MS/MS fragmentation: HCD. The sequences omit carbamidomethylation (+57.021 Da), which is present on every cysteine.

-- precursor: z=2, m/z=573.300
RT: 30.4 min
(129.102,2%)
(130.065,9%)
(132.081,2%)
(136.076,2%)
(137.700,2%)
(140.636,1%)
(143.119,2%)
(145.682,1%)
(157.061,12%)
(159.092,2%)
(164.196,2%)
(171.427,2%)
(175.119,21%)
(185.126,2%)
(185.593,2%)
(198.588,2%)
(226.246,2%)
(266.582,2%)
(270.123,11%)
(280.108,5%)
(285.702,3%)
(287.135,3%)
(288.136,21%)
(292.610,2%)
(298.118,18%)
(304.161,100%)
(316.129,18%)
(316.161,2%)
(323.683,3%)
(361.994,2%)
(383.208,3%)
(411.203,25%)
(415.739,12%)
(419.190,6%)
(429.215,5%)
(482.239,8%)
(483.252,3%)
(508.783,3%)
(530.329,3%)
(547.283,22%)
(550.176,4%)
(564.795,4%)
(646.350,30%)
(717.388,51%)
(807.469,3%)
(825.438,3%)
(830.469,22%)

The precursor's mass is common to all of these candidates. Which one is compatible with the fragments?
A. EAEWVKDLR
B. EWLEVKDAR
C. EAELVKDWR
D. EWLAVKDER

Candidate D: EWLAVKDER. b and y ions that find a matching peak: 2 for A, 7 for B, 2 for C and 12 for D.

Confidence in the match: very high
Interpreted peaks: immonium W = 159.092, y1 = 175.119, internal LA = 185.126, y2-NH3 = 287.135, a2 = 288.136, b2-H2O = 298.118, y2 = 304.161, b2 = 316.129, y5^2 = 323.683, b3-H2O = 411.203, y7^2 = 415.739, y3 = 419.190, b3 = 429.215, b4-H2O = 482.239, y8^2 = 508.783, y4 = 547.283, y5 = 646.350, y6 = 717.388, y7 = 830.469